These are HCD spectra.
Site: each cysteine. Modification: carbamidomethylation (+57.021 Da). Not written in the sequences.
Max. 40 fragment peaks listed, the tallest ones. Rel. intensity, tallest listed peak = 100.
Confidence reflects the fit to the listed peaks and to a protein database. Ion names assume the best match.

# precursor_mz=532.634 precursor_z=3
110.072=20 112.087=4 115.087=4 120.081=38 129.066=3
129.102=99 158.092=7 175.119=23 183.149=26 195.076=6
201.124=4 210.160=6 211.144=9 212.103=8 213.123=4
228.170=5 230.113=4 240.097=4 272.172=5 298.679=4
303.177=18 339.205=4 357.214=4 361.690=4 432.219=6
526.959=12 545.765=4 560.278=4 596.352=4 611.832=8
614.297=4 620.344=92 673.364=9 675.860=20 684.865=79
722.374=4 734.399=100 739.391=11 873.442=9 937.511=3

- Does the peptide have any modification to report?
  No modification to report.

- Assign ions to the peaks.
  y13++: 734.399
y11++: 620.344
y12++: 684.865
y1: 175.119
y3: 303.177
precursor-NH3+++: 526.959
y8: 873.442
b2-NH3: 211.144
y6: 673.364
y11-NH3++: 611.832
y1-NH3: 158.092
y4: 432.219
b2-H2O: 210.160
b2: 228.170
y5: 560.278
b3: 357.214
b3-H2O: 339.205
imm R-NH3: 112.087
internal-GA: 129.066

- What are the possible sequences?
  KVEPLRAELQEGAR
Reliability: firm
Close rivals: none

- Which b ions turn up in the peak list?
  b2 and b3.

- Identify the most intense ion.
  Peak at m/z 734.399, assigned y13++: the last 13 residues (VEPLRAELQEGAR), charge 2+.

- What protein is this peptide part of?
  Apolipoprotein A-I (APOA1, P02647), residues 142 to 155.